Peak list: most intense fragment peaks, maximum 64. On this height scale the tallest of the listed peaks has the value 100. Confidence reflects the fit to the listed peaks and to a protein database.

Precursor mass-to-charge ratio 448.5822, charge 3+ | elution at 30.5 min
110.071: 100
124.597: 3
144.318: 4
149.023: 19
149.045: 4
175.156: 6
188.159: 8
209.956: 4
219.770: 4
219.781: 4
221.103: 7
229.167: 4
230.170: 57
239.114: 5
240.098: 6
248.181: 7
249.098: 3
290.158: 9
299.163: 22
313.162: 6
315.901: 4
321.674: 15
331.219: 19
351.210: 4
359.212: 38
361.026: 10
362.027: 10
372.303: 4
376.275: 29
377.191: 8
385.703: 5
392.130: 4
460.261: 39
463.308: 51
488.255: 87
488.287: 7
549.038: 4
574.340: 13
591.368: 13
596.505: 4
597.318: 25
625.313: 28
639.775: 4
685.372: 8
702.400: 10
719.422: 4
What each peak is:
y1+ 376.275
y2+ 463.308
y3+ 591.368
y4+ 719.422
b1+ 359.212
b2+ 488.255
b3+ 625.313
b3++ 313.162
b4++ 377.191
y3-NH3+ 574.340
y4-NH3+ 702.400
y4-H2O++ 351.210
a1+ 331.219
a2+ 460.261
a3+ 597.318
H immonium 110.071
intact tag 230.170
Best hit: [TMT6plex]-EEHQQSK[TMT6plex], probability 0.99
Molecular formula: C51[13C]8H96N14[15N]2O19 | Theoretical neutral mass: 1342.7247 Da | Mass error: +0.1 ppm | Bonds covered: 6 of 6 | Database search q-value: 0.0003 | Observed mass: 1342.725 Da | Residues whose order the peaks leave open: none

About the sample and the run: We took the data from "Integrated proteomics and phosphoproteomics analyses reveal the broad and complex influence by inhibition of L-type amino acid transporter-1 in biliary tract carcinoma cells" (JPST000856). The analysed material came from Homo sapiens. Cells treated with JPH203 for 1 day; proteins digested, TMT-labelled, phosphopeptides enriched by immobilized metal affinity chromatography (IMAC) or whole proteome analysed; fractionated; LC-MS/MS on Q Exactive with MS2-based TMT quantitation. Recorded for this sample: strain: KKU-213; material: biliary tract cancer cells; extract: whole proteome. Digestion was done with trypsin. MS used: Q Exactive.